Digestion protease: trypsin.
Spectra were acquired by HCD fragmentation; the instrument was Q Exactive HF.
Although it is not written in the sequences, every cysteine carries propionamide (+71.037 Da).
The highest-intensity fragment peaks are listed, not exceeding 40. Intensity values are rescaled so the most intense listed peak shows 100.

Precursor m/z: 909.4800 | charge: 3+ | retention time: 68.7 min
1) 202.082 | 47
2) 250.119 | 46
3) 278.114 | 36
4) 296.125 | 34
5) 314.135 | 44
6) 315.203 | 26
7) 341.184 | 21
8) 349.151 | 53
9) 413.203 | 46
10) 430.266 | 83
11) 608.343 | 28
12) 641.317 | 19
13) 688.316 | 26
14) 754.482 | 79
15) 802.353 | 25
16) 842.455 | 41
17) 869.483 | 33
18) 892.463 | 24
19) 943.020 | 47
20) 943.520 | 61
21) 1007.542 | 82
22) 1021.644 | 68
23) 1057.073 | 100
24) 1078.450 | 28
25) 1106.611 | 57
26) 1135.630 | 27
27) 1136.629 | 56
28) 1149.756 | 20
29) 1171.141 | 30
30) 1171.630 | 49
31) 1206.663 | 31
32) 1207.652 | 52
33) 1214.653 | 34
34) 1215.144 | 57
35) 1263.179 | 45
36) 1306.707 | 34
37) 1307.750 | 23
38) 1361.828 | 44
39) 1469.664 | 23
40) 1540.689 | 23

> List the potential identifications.
SNPSEVVEFTTCPDKPGIPVKPSVK 0.99

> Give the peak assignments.
430.266 (y_4); 754.482 (y_7); 1021.644 (y_10); 1149.756 (y_11); 1361.828 (y_13); 869.483 (y_16²⁺); 943.020 (y_17²⁺); 1007.542 (y_18²⁺); 1057.073 (y_19²⁺); 1106.611 (y_20²⁺); 1171.141 (y_21²⁺); 1214.653 (y_22²⁺); 1263.179 (y_23²⁺); 842.455 (y_23³⁺); 202.082 (b_2); 315.203 (y_3-H2O); 296.125 (int PSE-H2O); 314.135 (int PSE); 341.184 (int PDK); 413.203 (int PSEV); 608.343 (int PDKPGI); 641.317 (int PSEVVE); 943.520 (y_17²⁺+i)